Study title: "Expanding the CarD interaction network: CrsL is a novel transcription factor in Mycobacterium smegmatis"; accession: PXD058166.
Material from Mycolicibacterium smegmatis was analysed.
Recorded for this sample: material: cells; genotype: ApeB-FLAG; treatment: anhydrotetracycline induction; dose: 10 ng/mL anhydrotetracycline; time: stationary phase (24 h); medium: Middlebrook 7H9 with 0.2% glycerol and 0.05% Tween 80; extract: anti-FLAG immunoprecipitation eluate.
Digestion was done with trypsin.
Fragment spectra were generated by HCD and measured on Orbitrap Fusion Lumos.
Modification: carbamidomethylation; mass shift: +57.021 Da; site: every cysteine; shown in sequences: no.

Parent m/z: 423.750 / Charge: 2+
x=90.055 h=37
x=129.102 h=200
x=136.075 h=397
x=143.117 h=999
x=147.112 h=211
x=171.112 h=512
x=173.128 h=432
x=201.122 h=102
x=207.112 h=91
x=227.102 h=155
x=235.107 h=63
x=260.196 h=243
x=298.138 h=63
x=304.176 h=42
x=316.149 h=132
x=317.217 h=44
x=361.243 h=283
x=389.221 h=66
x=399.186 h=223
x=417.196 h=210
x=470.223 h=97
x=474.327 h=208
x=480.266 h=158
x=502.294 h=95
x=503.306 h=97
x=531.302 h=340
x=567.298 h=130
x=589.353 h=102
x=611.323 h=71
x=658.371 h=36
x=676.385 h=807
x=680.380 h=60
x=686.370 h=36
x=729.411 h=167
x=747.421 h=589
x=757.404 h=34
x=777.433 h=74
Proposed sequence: VASDITLK
Match confidence: very high
Other possibilities: none
Calculated monoisotopic mass: 845.4858 Da | Share of listed intensity explained: 63% | Bond coverage: 7 of 7 | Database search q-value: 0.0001 | Source protein: Acyl-CoA dehydrogenase (fadE23, I7G5N6) | Position in protein: 346-353 | Taxon: Mycolicibacterium smegmatis | Measured neutral mass: 845.485 Da
Matched peaks: {"129.102": "y1-H2O", "143.117": "a2", "147.112": "y1", "171.112": "b2", "260.196": "y2", "298.138": "internal SDI-H2O", "316.149": "internal SDI", "361.243": "y3", "417.196": "internal SDIT", "474.327": "y4", "589.353": "y5", "658.371": "y6-H2O", "676.385": "y6", "729.411": "y7-H2O", "747.421": "y7"}
Likely also present: TVGAYPLSPAHR, 3+, precursor 423.56. Ions: b2 201.122, y4 480.266, y5 567.298, y6 680.380, y7 777.433